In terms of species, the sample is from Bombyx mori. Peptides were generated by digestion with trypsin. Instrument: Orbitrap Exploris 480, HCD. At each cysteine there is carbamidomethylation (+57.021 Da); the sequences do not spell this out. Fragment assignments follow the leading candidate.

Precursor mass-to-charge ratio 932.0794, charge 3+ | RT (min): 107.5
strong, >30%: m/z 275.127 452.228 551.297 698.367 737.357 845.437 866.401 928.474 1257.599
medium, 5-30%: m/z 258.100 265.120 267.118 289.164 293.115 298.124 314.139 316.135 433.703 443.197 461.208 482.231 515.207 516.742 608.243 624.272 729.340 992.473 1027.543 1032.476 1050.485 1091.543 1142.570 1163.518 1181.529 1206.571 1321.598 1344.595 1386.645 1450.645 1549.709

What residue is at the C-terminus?
The residue is arginine (R).

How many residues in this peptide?
Residue count: 21.

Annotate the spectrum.
289.164 y2; 452.228 y3; 551.297 y4; 698.367 y5; 845.437 y6; 992.473 y7; 1091.543 y8; 1206.571 y9; 1321.598 y10; 1450.645 y11; 275.127 b2; 461.208 b3; 624.272 b4; 737.357 b5; 866.401 b6; 433.703 b6++; 482.231 b7++; 1050.485 b8; 1181.529 b9; 1344.595 b10; 928.474 y7-CH4SO; 1027.543 y8-CH4SO; 1142.570 y9-CH4SO; 1257.599 y10-CH4SO; 1386.645 y11-CH4SO; 1549.709 y12-CH4SO; 443.197 b3-H2O; 1032.476 b8-H2O; 516.742 b8-H2O++; 1163.518 b9-H2O; 265.120 int YE-CO; 293.115 int YE; 298.124 int PSM-H2O; 314.139 int EPS; 316.135 int PSM; 608.243 int PSMYE

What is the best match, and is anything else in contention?
HHWYLEPSMYES(fo)DVM(ox)FFVYNR [highly likely]